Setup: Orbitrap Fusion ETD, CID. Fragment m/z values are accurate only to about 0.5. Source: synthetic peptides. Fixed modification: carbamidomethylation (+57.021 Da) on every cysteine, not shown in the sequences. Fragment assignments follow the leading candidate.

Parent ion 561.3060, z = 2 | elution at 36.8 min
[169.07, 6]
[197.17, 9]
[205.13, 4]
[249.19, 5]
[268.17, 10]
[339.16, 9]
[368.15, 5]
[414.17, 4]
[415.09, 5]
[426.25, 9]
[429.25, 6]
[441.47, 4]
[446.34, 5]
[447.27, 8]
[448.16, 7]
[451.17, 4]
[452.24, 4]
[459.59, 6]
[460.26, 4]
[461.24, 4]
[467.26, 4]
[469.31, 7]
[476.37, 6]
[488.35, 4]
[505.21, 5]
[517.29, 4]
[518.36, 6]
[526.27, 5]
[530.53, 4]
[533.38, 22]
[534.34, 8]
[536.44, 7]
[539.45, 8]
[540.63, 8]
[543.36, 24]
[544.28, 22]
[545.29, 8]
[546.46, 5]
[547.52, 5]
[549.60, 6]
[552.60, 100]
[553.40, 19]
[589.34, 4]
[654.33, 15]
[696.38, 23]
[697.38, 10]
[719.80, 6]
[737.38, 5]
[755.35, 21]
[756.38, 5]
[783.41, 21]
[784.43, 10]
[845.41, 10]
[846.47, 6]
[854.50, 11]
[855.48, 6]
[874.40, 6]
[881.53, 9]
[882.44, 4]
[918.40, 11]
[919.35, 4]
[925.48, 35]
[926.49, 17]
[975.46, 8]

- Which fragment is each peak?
  169.07  a2+
197.17  b2+
268.17  b3+
339.16  b4+
426.25  b5+
429.25  y4-NH3+
446.34  y4+
533.38  y5+
534.34  y5+ M+1
552.60  precursor-H2O++
589.34  b6+
696.38  y6+
697.38  y6+ M+1
783.41  y7+
784.43  y7+ M+1
846.47  b9+
854.50  y8+
855.48  y8+ M+1
925.48  y9+
926.49  y9+ M+1

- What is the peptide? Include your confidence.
  PVAASYSAVTR (very strong, 99%)

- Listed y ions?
  y4, y5, y6, y7, y8 and y9.